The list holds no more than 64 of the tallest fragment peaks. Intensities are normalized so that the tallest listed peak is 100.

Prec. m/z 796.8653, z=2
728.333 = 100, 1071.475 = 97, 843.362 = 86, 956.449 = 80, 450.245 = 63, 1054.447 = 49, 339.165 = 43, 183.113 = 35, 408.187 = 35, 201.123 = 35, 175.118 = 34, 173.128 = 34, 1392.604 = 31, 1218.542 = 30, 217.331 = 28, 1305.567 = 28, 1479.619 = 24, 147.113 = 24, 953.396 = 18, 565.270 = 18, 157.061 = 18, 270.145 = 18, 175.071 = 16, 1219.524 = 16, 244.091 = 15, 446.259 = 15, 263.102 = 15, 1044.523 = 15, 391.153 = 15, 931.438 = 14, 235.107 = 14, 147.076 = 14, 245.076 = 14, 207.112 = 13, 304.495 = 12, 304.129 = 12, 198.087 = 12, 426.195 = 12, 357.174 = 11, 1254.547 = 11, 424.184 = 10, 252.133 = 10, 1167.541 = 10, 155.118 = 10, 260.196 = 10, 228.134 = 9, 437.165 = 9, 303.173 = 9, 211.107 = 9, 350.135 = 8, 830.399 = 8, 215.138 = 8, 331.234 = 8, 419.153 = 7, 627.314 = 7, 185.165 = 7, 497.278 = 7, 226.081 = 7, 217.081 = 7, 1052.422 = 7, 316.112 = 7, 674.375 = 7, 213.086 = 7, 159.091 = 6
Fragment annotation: [(175.118, "y1 +R"), (303.173, "y2 +Q"), (450.245, "y3 +F"), (565.270, "y4 +D"), (728.333, "y5 +Y"), (843.362, "y6 +D"), (956.449, "y7 +L"), (1071.475, "y8 +D"), (1218.542, "y9 +F"), (1305.567, "y10 +S"), (1392.604, "y11 +S"), (201.123, "b2 +LS"), (1054.447, "y8-NH3"), (183.113, "b2-H2O"), (270.145, "b3-H2O"), (357.174, "b4-H2O"), (173.128, "a2"), (147.076, "int. SS-CO"), (157.061, "int. SS-H2O"), (175.071, "int. SS"), (207.112, "int. SF-CO"), (235.107, "int. SF"), (263.102, "int. FD"), (350.135, "int. SFD"), (437.165, "int. SSFD")]
Rank 1: LSSSFDLDYDFQR
How sure: confident
Modified residues: none | Theoretical neutral mass: 1591.7155 Da | Precursor mass error: +0.4 ppm | Explained intensity: 63% | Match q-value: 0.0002 | Source protein: Heterogeneous nuclear ribonucleoproteins C1/C2 (HNRNPC, P07910) | Location: 118-130 | Specificity: one end was not made by the enzyme

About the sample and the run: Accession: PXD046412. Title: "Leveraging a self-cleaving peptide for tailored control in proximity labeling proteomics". The sample derives from Homo sapiens. Sample details: material: cells; extract: streptavidin pull-down of biotinylated proteins. Protease: trypsin. Acquired on Q Exactive HF. Fragment m/z values are singly charged equivalents where a charge could be assigned, and as recorded otherwise.